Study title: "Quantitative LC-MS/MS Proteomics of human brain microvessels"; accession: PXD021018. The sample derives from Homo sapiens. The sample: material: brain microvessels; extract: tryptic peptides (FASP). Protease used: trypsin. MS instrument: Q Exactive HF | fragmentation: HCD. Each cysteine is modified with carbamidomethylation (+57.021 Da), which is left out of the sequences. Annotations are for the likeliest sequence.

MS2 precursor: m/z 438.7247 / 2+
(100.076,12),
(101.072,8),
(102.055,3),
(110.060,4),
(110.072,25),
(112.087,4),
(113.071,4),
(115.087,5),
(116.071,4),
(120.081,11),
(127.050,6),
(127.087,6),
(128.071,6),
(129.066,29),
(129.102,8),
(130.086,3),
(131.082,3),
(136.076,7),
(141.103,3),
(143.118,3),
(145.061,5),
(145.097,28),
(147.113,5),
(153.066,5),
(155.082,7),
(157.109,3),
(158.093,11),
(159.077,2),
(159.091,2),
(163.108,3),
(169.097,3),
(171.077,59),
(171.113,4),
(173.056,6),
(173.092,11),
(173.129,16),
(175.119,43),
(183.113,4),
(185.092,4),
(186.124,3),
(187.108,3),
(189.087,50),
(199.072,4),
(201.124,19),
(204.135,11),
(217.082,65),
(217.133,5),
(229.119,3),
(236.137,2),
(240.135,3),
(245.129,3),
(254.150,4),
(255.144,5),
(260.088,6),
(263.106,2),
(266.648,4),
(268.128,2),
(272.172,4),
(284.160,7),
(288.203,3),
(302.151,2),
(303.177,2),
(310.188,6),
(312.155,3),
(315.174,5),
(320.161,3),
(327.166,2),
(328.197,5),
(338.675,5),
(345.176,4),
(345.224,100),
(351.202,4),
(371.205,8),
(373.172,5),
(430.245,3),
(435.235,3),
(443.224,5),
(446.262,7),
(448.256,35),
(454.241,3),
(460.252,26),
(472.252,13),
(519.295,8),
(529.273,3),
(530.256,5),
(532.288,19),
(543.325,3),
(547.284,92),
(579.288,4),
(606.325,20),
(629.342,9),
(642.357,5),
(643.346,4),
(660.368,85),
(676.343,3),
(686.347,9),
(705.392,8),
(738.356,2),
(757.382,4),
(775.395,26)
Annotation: 175.119 (y1 +R), 288.203 (y2 +L), 345.224 (y3 +G), 460.252 (y4 +D), 547.284 (y5 +S), 660.368 (y6 +L), 775.395 (y7 +D), 217.082 (b2 +TD), 157.109 (y1-H2O), 158.093 (y1-NH3), 328.197 (y3-NH3), 443.224 (y4-NH3), 529.273 (y5-H2O), 530.256 (y5-NH3), 642.357 (y6-H2O), 643.346 (y6-NH3), 757.382 (y7-H2O), 199.072 (b2-H2O), 312.155 (b3-H2O), 189.087 (a2), 143.118 (int GL-CO), 145.061 (int DG-CO), 171.113 (int GL), 173.056 (int DG), 173.129 (int LS-CO), 183.113 (int LS-H2O), 201.124 (int LS), 229.119 (int DL), 260.088 (int SDG), 373.172 (int LSDG), 112.087 (immonium R-NH3)
Shortlist:
  TDLSDGLR	0.99
Modifications: none
Formula: C35H61N11O15
Intensity explained: 54%
Precursor neutral mass: 875.435 Da
Peptide ends: one end was not made by the enzyme
Order not shown by the fragments: none